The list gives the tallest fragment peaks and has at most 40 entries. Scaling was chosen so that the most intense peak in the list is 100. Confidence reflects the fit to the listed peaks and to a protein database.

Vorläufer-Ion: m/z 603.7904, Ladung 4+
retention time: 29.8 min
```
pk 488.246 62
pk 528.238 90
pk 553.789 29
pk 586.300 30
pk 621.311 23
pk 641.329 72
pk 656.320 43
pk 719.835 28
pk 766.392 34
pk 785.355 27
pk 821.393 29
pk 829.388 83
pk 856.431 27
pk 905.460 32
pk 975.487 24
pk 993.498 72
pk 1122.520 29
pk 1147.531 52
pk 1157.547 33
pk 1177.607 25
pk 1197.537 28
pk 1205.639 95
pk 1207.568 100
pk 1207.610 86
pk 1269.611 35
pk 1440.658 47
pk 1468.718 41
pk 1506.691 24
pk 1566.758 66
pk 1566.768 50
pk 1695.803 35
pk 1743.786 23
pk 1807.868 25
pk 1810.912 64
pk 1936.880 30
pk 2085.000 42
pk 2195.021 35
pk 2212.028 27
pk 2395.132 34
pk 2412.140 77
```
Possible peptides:
  VTHTFVNGHLAYENGMIHDEK 0.90
Chemical formula: C106H158N30O33S
Precursor error: -0.1 ppm
Matched intensity: 40%
Bond coverage: 9 of 20
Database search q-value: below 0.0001
Taxon: Chryseobacterium nematophagum
Order not shown by the fragments: V1-T2, H3-F5, V6-G8, Y12-N14, G15-M16, H18-K21
Ion assignments:
  488.25 b9-H2O^2
  528.24 y4
  553.79 b10^2
  586.30 b5
  641.33 y5
  829.39 y7
  856.43 b8
  975.49 b9-H2O
  993.50 b9
  1177.61 b11
  1566.76 b14-NH3
  2195.02 y19-NH3
  2212.03 y19
  2412.14 precursor

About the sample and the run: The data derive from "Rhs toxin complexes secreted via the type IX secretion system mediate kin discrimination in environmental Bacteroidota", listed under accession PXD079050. The sample was prepared from Chryseobacterium nematophagum. Experimental condition: material: culture supernatant (secreted proteins); time: overnight culture; extract: TCA precipitation. Digestion: trypsin. Run on timsTOF HT.